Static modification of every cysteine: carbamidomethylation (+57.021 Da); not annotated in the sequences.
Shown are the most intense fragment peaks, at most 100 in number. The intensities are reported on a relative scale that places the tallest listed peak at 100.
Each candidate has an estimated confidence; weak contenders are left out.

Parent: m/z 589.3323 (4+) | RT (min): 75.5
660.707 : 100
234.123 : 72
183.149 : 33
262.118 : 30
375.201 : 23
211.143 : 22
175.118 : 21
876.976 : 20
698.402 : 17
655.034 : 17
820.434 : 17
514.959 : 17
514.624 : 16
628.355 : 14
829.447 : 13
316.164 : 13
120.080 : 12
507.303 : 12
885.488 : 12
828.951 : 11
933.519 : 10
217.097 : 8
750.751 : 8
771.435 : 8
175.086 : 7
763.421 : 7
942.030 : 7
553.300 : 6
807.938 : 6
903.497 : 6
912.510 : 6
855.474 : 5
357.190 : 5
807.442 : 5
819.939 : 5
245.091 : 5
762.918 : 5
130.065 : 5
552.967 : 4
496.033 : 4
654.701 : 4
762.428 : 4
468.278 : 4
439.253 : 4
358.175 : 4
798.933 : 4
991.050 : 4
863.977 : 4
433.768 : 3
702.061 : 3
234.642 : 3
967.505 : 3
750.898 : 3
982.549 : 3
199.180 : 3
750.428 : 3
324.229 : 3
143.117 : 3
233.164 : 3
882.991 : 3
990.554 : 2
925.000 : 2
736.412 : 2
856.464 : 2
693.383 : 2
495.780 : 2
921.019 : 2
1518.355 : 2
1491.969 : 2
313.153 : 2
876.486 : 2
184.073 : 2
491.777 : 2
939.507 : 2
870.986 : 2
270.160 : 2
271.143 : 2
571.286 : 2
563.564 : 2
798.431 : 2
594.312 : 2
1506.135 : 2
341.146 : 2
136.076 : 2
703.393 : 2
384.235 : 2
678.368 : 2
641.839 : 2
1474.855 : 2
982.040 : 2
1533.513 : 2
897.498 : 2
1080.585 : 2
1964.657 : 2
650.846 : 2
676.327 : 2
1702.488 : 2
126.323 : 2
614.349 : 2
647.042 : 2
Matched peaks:
175.118 → y(1) +R
468.278 → y(3) +HR
234.642 → y(3)^2+
384.235 → y(6)^2+ +SVL
433.768 → y(7)^2+ +V
507.303 → y(8)^2+ +F
771.435 → y(13)^2+
514.624 → y(13)^3+
828.951 → y(14)^2+ +D
552.967 → y(14)^3+
885.488 → y(15)^2+ +L
942.030 → y(16)^2+ +L
628.355 → y(16)^3+
990.554 → y(17)^2+ +P
660.707 → y(17)^3+
495.780 → y(17)^4+
698.402 → y(18)^3+ +L
262.118 → b(2) +NF
375.201 → b(3) +L
750.428 → y(6)-NH3
762.428 → y(13)-H2O^2+
762.918 → y(13)-NH3^2+
819.939 → y(14)-H2O^2+
820.434 → y(14)-NH3^2+
876.486 → y(15)-H2O^2+
876.976 → y(15)-NH3^2+
933.519 → y(16)-NH3^2+
982.040 → y(17)-NH3^2+
245.091 → b(2)-NH3
357.190 → b(3)-H2O
358.175 → b(3)-NH3
234.123 → a(2)
183.149 → int LP-CO
211.143 → int LP
324.229 → int LPL
439.253 → int PLLD
120.080 → imm. F
496.033 → y(17)^4+ M+1
514.959 → y(13)^3+ M+1
553.300 → y(14)^3+ M+1
763.421 → y(13)-NH3^2+ M+1
829.447 → y(14)^2+ M+1
982.549 → y(17)-NH3^2+ M+1
991.050 → y(17)^2+ M+1
Proposed sequence: NFLPLLDAVSRDFVSVLHRR
Estimated probability: 99%
Mods: none | Formula: C107H172N32O28 | Theoretical neutral mass: 2353.3019 Da | Protein match: Cholesterol side-chain cleavage enzyme, mitochondrial (CYP11A1, P05108) | Residues: 166-185 | Species: Homo sapiens | Precursor neutral mass: 2353.300 Da | Residues whose order the peaks leave open: N1-F2, A8-D12, S15-L17, H18-R19

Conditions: The sample analysed here came from Homo sapiens. Conditions of this sample: clinical group: histologically normal; time: fetal; material: testis; extract: basic reversed-phase peptide fractionation; method: basic reversed-phase fractionation, LTQ Orbitrap Elite; fraction: 04. Digested with trypsin. For these spectra the fragmentation method was HCD.